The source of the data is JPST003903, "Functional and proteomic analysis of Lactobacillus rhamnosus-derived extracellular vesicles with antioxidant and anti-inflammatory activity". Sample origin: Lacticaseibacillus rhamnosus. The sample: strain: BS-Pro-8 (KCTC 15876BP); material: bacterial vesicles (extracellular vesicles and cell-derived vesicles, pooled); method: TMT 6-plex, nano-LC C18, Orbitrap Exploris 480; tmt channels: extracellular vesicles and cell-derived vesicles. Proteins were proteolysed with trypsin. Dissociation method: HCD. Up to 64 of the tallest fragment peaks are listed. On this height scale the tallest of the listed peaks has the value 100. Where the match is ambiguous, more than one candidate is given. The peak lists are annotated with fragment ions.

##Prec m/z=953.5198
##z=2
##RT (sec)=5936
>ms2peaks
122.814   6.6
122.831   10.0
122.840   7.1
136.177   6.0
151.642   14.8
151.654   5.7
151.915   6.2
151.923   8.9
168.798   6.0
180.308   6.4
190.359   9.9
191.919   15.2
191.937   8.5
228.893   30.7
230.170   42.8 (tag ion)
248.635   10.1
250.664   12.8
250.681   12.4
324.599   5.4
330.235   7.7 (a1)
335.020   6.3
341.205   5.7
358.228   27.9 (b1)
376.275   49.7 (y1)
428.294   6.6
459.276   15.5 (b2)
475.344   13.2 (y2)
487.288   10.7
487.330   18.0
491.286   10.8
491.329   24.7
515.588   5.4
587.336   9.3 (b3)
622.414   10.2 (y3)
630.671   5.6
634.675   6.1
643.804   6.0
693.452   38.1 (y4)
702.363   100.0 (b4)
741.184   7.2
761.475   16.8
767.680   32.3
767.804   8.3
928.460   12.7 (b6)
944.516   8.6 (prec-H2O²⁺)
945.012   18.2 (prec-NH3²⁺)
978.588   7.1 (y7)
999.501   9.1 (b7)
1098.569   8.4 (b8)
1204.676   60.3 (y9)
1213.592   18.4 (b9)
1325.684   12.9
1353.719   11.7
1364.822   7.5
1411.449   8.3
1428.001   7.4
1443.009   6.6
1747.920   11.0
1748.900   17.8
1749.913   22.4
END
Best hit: (tmt)-QTQDPEAVDAFVK(tmt), 0.99
Modified residues: a TMT 6/10/11-plex tag on the N-terminus and a TMT 6/10/11-plex tag on K13
Calculated mass: 1905.0249 Da
Mass error: +0.1 ppm
Explained intensity: 50%